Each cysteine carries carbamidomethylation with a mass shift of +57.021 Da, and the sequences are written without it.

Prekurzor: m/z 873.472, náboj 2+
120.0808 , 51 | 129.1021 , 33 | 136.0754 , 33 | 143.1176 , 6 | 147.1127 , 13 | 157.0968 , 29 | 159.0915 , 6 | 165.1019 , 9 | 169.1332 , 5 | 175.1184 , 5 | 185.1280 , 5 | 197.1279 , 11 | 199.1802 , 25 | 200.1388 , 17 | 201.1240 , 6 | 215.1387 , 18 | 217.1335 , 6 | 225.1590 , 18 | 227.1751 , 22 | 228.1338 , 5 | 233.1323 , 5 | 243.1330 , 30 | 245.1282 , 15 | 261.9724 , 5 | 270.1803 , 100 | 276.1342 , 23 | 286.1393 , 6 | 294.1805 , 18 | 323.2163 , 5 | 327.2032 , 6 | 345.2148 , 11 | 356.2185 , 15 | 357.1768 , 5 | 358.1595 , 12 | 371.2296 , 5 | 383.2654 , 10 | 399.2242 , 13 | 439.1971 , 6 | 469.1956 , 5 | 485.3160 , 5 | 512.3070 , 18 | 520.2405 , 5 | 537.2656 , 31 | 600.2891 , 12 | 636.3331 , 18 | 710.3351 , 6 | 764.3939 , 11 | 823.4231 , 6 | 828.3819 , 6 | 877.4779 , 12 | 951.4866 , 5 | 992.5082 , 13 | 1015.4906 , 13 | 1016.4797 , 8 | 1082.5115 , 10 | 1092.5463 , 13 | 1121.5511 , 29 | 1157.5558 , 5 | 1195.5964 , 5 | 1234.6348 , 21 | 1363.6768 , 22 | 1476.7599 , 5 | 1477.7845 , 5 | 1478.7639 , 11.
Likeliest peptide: GVLLEIEDLQVNQ(deam)FK
Assignment confidence: moderate
Alternatives: GVLLEIEDLQVN(deam)QFK - very weak
Localization is not certain.
Protein match: Ras GTPase-activating-like protein IQGAP1 (IQGAP1, P46940) | Organism: Homo sapiens
Ions assigned (best match):
imm(F) 120.0808
a2 129.1021
y1 147.1127
b2 157.0968
internal LL-CO 199.1802
internal QV-CO 200.1388
internal LE-CO 215.1387
internal LL 227.1751
internal QV 228.1338
internal LE 243.1330
b3 270.1803
y2 294.1805
internal LLE 356.2185
internal DLQ 357.1768
internal IED 358.1595
b4 383.2654
b5 512.3070
y4-NH3 520.2405
y4 537.2656
y5 636.3331
y6 764.3939
y7 877.4779
y8 992.5082
y9 1121.5511
y10 1234.6348
y11 1363.6768
y12 1476.7599

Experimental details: Origin (species): Homo sapiens. Sample details: material: ectopic endometriotic stromal cells; method: SILAC spike-in standard, Q Exactive LC-MS/MS. The digest was prepared with trypsin. Fragmentation method: HCD.